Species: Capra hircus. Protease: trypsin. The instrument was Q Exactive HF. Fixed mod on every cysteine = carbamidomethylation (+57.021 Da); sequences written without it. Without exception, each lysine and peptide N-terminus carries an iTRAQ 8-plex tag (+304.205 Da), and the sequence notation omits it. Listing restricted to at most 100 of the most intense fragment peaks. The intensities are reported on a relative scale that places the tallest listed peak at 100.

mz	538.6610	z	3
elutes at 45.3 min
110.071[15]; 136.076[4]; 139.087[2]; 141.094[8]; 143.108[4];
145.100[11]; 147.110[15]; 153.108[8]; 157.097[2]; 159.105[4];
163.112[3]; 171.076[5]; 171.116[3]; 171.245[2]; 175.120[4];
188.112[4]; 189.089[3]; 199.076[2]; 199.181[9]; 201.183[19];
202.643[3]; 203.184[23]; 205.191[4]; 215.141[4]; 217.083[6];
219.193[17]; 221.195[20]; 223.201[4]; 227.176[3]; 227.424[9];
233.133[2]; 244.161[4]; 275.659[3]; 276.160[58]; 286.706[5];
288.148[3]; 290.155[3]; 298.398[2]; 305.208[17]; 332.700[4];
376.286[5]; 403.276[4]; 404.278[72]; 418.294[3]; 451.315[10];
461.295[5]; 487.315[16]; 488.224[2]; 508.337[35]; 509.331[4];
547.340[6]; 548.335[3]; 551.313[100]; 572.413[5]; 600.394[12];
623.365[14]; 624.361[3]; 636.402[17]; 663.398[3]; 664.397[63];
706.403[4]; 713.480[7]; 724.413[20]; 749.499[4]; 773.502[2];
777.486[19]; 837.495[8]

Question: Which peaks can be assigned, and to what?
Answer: 451.315 is y1 +K; 508.337 is y2 +G; 623.365 is y3 +D; 724.413 is y4 +T; 837.495 is y5 +I; 404.278 is b1 +V; 551.313 is b2 +M(+15.99); 664.397 is b3 +I; 777.486 is b4 +L; 706.403 is y4-H2O; 487.315 is b2-CH4SO; 713.480 is b4-CH4SO; 376.286 is a1; 636.402 is a3; 199.181 is int IL-CO; 217.083 is int TD; 227.176 is int IL

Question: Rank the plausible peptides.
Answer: VM(+15.99)ILITDGK
Confidence in the match: 99%

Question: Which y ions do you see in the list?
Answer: y1, y2, y3, y4 and y5.